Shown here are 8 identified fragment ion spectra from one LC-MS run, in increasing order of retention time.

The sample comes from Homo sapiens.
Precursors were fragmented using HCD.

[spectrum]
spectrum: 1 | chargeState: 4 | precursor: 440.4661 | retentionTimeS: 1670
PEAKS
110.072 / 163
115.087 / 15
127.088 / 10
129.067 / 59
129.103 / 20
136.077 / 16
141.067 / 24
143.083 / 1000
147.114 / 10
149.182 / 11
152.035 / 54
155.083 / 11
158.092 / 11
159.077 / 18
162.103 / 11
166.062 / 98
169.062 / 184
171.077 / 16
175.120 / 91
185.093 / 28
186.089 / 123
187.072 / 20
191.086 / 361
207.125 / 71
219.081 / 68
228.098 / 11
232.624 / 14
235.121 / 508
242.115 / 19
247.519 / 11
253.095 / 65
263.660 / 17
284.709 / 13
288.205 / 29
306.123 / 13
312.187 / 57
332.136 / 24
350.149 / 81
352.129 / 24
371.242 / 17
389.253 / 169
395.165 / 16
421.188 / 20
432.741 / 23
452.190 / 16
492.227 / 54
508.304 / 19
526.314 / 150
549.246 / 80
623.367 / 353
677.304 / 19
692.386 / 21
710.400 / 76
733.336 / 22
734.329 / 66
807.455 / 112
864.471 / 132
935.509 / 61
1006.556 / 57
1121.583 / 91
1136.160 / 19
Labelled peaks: 175.120 = y1 +R | 288.205 = y2 +L | 389.253 = y3 +T | 526.314 = y4 +H | 263.660 = y4(2+) | 623.367 = y5 +P | 312.187 = y5(2+) | 710.400 = y6 +S | 807.455 = y7 +P | 864.471 = y8 +G | 432.741 = y8(2+) | 935.509 = y9 +A | 1006.556 = y10 +A | 1121.583 = y11 +N(deam) | 219.081 = b2 +SM | 158.092 = y1-NH3 | 371.242 = y3-H2O | 508.304 = y4-H2O | 692.386 = y6-H2O | 191.086 = a2 | 115.087 = internal-AA-CO | 127.088 = internal-GP-CO | 129.067 = internal-AG | 143.083 = internal-AA | 155.083 = internal-GP | 159.077 = internal-N(deam)A-CO | 185.093 = internal-PS | 186.089 = internal-GQ | 187.072 = internal-N(deam)A | 207.125 = internal-PH-CO | 235.121 = internal-PH | 242.115 = internal-GPS | 253.095 = internal-HN(deam) | 350.149 = internal-PHN(deam) | 421.188 = internal-PHN(deam)A | 492.227 = internal-PHN(deam)AA | 549.246 = internal-PHN(deam)AAG | 110.072 = immonium H
Likeliest peptide: SMGQPHN(deam)AAGPSPHTLR - 85%; SMGQ(deam)PHNAAGPSPHTLR - 15%
Positional isomers that this scan does not fully resolve.

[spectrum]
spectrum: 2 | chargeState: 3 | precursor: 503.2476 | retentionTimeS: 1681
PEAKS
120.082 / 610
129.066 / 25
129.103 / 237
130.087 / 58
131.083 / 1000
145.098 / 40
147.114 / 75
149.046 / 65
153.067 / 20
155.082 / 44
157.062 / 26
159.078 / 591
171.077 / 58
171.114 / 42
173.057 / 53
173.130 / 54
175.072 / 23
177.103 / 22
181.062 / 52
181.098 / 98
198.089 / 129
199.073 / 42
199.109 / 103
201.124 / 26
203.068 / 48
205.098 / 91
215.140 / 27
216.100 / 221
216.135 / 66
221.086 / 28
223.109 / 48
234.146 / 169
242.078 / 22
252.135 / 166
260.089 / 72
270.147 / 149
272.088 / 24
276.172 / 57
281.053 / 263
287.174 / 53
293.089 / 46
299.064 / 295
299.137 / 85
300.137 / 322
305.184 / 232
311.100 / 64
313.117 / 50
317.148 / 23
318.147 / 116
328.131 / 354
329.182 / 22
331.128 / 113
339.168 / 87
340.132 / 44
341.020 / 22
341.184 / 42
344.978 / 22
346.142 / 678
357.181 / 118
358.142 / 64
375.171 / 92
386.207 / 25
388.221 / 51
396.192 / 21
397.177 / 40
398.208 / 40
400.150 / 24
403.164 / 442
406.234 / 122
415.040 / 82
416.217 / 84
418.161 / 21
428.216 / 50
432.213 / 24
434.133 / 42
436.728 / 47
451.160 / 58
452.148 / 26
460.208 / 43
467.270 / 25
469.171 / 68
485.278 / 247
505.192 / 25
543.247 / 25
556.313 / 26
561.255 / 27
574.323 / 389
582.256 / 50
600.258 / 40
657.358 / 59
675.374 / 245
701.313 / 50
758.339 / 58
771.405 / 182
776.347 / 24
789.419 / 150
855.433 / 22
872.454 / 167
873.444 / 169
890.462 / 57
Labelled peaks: 147.114 = y1 +K | 234.146 = y2 +S | 305.184 = y3 +A | 406.234 = y4 +T | 574.323 = y6 +AP | 675.374 = y7 +T | 789.419 = y8 +N | 890.462 = y9 +T | 159.078 = b2 +SA | 216.100 = b3 +G | 331.128 = b4 +D | 418.161 = b5 +S | 505.192 = b6 +S | 129.103 = y1-H2O | 130.087 = y1-NH3 | 216.135 = y2-H2O | 287.174 = y3-H2O | 388.221 = y4-H2O | 485.278 = y5-H2O | 556.313 = y6-H2O | 657.358 = y7-H2O | 329.182 = y7-H2O(2+) | 771.405 = y8-H2O | 386.207 = y8-H2O(2+) | 872.454 = y9-H2O | 873.444 = y9-NH3 | 436.728 = y9-H2O(2+) | 198.089 = b3-H2O | 313.117 = b4-H2O | 400.150 = b5-H2O | 600.258 = b7-H2O | 701.313 = b8-H2O | 131.083 = a2 | 129.066 = internal-AG | 157.062 = internal-SS-H2O | 171.114 = internal-PT-CO | 173.057 = internal-GD | 173.130 = internal-SL-CO | 175.072 = internal-SS | 181.098 = internal-PT-H2O | 199.109 = internal-PT | 201.124 = internal-SL | 203.068 = internal-DS | 215.140 = internal-LT | 242.078 = internal-GDS-H2O | 252.135 = internal-TAP-H2O | 260.089 = internal-GDS | 270.147 = internal-TAP | 299.137 = internal-TNT-H2O | 317.148 = internal-TNT | 341.184 = internal-APTA | 357.181 = internal-PTAS | 416.217 = internal-SLTN
Likeliest peptide: SAGDSSLTNTAPTASK - 99%

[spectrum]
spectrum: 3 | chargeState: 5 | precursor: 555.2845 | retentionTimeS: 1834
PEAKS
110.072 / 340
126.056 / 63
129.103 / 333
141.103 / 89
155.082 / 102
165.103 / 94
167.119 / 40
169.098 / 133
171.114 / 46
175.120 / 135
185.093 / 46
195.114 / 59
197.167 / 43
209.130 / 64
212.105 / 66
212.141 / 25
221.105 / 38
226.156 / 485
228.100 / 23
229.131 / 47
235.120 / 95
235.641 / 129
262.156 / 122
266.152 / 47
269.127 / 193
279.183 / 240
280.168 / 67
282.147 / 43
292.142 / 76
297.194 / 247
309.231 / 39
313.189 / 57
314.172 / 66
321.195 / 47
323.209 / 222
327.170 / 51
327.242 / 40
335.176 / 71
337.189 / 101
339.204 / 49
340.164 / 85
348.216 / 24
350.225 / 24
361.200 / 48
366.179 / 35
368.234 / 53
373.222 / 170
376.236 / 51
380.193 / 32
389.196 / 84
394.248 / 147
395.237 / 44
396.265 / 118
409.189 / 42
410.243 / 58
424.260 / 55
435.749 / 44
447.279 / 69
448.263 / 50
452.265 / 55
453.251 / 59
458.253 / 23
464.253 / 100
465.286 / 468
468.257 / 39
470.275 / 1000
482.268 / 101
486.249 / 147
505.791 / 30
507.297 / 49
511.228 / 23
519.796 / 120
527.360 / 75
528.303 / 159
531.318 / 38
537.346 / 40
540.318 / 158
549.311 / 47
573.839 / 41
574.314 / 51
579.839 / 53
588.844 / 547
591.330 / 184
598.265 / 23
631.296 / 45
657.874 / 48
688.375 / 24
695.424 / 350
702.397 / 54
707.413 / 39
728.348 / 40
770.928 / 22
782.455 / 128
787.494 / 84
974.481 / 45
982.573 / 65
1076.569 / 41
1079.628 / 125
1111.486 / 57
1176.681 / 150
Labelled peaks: 175.120 = y1 +R | 373.222 = y3 +PT | 470.275 = y4 +P | 235.641 = y4(2+) | 695.424 = y6 +PK | 348.216 = y6(2+) | 782.455 = y7 +S | 982.573 = y9 +SL | 1079.628 = y10 +P | 540.318 = y10(2+) | 1176.681 = y11 +P | 588.844 = y11(2+) | 195.114 = b2 +PP | 486.249 = b5 +PGH | 452.265 = y4-H2O | 453.251 = y4-NH3 | 579.839 = y11-H2O(2+) | 167.119 = a2 | 458.253 = a5 | 212.105 = internal-PGG | 282.147 = internal-PPS | 292.142 = internal-PGH | 313.189 = internal-SPK | 323.209 = internal-PKP | 340.164 = internal-PGGQ | 389.196 = internal-PPGH | 410.243 = internal-SPKP | 424.260 = internal-KPPT | 482.268 = internal-PPSLS | 110.072 = immonium H
Likeliest peptide: PPPGHPGGQSSSGTSQHPPSLSPKPPTR - 90%

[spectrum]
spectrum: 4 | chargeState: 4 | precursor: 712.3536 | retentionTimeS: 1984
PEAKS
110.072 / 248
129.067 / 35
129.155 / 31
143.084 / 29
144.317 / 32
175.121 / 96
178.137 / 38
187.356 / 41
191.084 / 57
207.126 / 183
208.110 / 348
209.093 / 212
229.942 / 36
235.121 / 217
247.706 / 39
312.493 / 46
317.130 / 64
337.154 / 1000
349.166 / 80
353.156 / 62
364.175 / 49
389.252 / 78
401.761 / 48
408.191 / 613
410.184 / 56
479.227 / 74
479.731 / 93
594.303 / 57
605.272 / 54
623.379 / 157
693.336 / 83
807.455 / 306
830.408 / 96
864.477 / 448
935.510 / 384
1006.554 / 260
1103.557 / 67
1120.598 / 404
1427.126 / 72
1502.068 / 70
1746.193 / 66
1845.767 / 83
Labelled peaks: 175.121 = y1 +R | 389.252 = y3 +TL | 807.455 = y7 | 864.477 = y8 +G | 935.510 = y9 +A | 1006.554 = y10 +A | 1120.598 = y11 +N | 1103.557 = y11-NH3 | 208.110 = b2-H2O | 209.093 = b2-NH3 | 337.154 = b3-NH3 | 408.191 = b4-NH3 | 479.227 = b5-NH3 | 693.336 = b8-H2O | 830.408 = b9-H2O | 479.731 = b10-H2O(2+) | 129.067 = internal-AG | 143.084 = internal-AA | 207.126 = internal-PH-CO | 235.121 = internal-PH | 317.130 = internal-MGQ | 349.166 = internal-PHN | 410.184 = internal-GSHQ | 110.072 = immonium H
Likeliest peptide: QPQAAAGSHQLSMGQPHNAAGPSPHTLR - 90%

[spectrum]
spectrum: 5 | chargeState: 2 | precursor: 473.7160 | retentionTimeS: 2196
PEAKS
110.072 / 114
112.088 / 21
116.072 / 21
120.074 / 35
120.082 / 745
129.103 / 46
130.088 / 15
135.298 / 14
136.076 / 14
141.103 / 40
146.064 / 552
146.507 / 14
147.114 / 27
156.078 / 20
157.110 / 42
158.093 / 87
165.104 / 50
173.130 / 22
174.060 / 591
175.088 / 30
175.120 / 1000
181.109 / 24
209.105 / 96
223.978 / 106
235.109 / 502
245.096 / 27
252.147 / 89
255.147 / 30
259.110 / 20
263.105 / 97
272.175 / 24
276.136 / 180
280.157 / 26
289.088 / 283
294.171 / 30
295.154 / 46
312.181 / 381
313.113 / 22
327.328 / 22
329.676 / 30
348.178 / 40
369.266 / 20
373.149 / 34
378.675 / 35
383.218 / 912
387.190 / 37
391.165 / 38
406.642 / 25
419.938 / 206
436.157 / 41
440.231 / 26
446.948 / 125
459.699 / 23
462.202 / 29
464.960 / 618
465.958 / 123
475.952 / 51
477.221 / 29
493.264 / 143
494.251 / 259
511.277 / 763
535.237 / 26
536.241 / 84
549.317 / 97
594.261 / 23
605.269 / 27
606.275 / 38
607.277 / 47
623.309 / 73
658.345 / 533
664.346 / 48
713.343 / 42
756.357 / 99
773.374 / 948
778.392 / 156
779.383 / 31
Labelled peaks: 175.120 = y1 +R | 312.181 = y2 +H | 383.218 = y3 +A | 511.277 = y4 +Q | 658.345 = y5 +F | 329.676 = y5(2+) | 773.374 = y6 +D | 387.190 = y6(2+) | 174.060 = b1 +(ac)-M | 289.088 = b2 +D | 436.157 = b3 +F | 157.110 = y1-H2O | 158.093 = y1-NH3 | 294.171 = y2-H2O | 295.154 = y2-NH3 | 493.264 = y4-H2O | 494.251 = y4-NH3 | 378.675 = y6-NH3(2+) | 146.064 = a1 | 181.109 = internal-AH-CO | 209.105 = internal-AH | 235.109 = internal-DF-CO | 263.105 = internal-DF | 276.136 = internal-FQ | 391.165 = internal-DFQ | 462.202 = internal-DFQA | 110.072 = immonium H | 112.088 = immonium R-NH3 | 120.082 = immonium F
Likeliest peptide: (ac)-MDFQAHR - 99%

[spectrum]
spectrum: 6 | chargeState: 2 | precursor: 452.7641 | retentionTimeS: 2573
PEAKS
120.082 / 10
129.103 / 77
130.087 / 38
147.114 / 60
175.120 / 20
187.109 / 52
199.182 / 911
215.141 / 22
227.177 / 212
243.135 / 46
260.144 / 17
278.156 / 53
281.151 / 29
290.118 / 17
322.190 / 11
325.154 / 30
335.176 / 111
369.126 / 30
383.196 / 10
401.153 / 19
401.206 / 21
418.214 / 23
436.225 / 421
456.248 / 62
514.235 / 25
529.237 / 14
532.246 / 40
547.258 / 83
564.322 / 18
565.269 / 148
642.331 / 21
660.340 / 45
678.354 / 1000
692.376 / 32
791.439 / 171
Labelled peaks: 147.114 = y1 +K | 278.156 = y2 +M | 335.176 = y3 +G | 436.225 = y4 +T | 565.269 = y5 +E | 678.354 = y6 +L | 791.439 = y7 +L | 227.177 = b2 +LL | 129.103 = y1-H2O | 130.087 = y1-NH3 | 260.144 = y2-H2O | 418.214 = y4-H2O | 547.258 = y5-H2O | 660.340 = y6-H2O | 199.182 = a2 | 215.141 = internal-LE-CO | 243.135 = internal-LE | 290.118 = internal-TGM | 401.206 = internal-LETG
Likeliest peptide: LLLETGMK - 99%

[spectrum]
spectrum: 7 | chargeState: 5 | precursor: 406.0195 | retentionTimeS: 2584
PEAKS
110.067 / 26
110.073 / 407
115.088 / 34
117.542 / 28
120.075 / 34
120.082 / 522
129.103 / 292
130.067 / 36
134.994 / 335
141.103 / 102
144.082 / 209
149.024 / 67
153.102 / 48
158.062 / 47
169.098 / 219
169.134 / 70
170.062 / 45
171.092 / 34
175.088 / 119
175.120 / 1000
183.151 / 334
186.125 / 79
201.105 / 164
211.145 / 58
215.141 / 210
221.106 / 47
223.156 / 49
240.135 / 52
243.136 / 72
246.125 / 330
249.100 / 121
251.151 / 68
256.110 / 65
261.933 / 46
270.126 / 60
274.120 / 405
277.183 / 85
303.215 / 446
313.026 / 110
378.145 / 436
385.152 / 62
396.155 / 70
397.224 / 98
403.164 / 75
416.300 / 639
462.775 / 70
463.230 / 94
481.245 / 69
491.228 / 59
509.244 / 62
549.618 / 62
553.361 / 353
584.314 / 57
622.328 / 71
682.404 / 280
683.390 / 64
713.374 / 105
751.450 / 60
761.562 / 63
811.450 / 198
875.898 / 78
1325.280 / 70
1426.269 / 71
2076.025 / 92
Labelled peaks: 175.120 = y1 +R | 303.215 = y2 +K | 416.300 = y3 +I | 553.361 = y4 +H | 277.183 = y4(2+) | 682.404 = y5 +E | 811.450 = y6 +E | 397.224 = y6-H2O(2+) | 378.145 = internal-EEH-H2O | 396.155 = internal-EEH | 110.073 = immonium H
Likeliest peptide: QREQELKM(ox)REEHIKR - 90%

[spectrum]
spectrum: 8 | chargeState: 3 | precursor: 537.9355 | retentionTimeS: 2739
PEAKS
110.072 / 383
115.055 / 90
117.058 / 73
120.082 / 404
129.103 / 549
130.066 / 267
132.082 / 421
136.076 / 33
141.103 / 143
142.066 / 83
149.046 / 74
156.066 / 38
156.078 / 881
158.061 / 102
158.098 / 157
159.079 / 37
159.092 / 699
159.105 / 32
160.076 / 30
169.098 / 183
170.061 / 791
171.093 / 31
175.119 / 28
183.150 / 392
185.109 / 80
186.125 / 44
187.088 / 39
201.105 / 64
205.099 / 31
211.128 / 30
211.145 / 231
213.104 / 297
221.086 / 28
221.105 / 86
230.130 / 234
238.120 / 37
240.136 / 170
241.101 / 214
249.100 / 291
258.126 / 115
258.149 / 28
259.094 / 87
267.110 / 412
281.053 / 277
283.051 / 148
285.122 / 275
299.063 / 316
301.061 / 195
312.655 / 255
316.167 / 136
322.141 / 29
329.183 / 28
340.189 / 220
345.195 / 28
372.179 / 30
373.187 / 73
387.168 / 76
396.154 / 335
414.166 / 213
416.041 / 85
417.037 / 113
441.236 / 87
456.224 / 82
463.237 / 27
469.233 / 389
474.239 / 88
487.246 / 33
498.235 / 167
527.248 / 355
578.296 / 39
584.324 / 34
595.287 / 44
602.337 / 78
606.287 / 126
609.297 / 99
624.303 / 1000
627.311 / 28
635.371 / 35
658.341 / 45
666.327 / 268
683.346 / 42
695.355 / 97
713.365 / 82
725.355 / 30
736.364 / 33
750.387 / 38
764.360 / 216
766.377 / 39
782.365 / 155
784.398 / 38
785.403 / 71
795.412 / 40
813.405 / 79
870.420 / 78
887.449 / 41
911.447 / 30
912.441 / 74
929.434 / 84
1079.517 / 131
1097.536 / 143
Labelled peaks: 156.078 = y1 +H | 285.122 = y2 +E | 414.166 = y3 +E | 527.248 = y4 +L | 624.303 = y5 +P | 312.655 = y5(2+) | 725.355 = y6 +T | 782.365 = y7 +G | 929.434 = y8 +F | 1097.536 = y10 +PA | 713.365 = y13(2+) +AEK | 258.126 = b2 +WA | 387.168 = b3 +E | 683.346 = b6 +KPA | 887.449 = b8 +FG | 267.110 = y2-H2O | 396.154 = y3-H2O | 606.287 = y5-H2O | 764.360 = y7-H2O | 456.224 = y8-H2O(2+) | 1079.517 = y10-H2O | 498.235 = b4-NH3 | 595.287 = b5-NH3 | 666.327 = b6-NH3 | 813.405 = b7-NH3 | 870.420 = b8-NH3 | 230.130 = a2 | 141.103 = internal-PA-CO | 159.079 = internal-GT | 169.098 = internal-PA | 183.150 = internal-PL-CO | 205.099 = internal-FG | 211.145 = internal-PL | 240.136 = internal-EK-H2O | 258.149 = internal-EK | 259.094 = internal-EE | 316.167 = internal-PAF | 329.183 = internal-AEK | 340.189 = internal-PLE | 372.179 = internal-LEE | 373.187 = internal-PAFG | 441.236 = internal-TPLE | 469.233 = internal-PLEE | 474.239 = internal-PAFGT | 110.072 = immonium H | 120.082 = immonium F | 159.092 = immonium W
Likeliest peptide: WAEKPAFGTPLEEH - 99%